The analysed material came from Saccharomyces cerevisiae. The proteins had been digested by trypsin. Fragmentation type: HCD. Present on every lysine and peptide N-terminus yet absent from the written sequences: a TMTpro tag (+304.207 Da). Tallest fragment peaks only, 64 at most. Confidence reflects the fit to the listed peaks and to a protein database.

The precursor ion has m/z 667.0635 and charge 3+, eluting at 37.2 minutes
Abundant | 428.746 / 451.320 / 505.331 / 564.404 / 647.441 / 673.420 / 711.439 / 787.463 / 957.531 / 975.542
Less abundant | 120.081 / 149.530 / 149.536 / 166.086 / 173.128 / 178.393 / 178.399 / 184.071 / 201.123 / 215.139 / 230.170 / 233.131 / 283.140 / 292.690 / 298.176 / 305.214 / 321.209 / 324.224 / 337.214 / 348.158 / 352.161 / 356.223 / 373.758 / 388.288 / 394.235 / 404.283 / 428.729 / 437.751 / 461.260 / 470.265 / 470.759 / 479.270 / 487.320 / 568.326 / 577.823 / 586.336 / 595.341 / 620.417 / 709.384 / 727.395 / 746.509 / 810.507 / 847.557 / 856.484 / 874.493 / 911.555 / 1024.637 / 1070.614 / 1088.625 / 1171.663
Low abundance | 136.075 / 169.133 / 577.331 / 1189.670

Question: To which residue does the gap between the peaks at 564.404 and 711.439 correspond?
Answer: The spacing of 147.035 matches methionine (M) with oxidation, whose residue mass is 147.035.

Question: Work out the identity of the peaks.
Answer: 451.320: y1; 564.404: y2; 711.439: y3; 356.223: y3 2+; 810.507: y4; 911.555: y5; 1024.637: y6; 404.283: b1; 505.331: b2; 673.420: b4; 787.463: b5; 874.493: b6; 975.542: b7; 1088.625: b8; 1189.670: b9; 647.441: y3-CH4SO; 324.224: y3-CH4SO 2+; 746.509: y4-CH4SO; 847.557: y5-CH4SO; 487.320: b2-H2O; 856.484: b6-H2O; 957.531: b7-H2O; 1070.614: b8-H2O; 1171.663: b9-H2O; 173.128: int. TV-CO; 201.123: int. TV; 215.139: int. TI; 283.140: int. PAN; 348.158: int. TVM[+15.9949]; 305.214: tag ion

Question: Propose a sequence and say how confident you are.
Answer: {"VTPANSTITVM[+15.9949]IK": 0.99}

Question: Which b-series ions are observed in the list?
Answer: b1, b2, b4, b5, b6, b7, b8 and b9.

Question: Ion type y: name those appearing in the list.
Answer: y1, y2, y3, y4, y5 and y6.

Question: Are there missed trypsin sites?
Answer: The peptide contains none.

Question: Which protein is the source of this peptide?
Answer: Ubiquitin-like protein MDY2 (MDY2, Q12285), residues 137 to 149.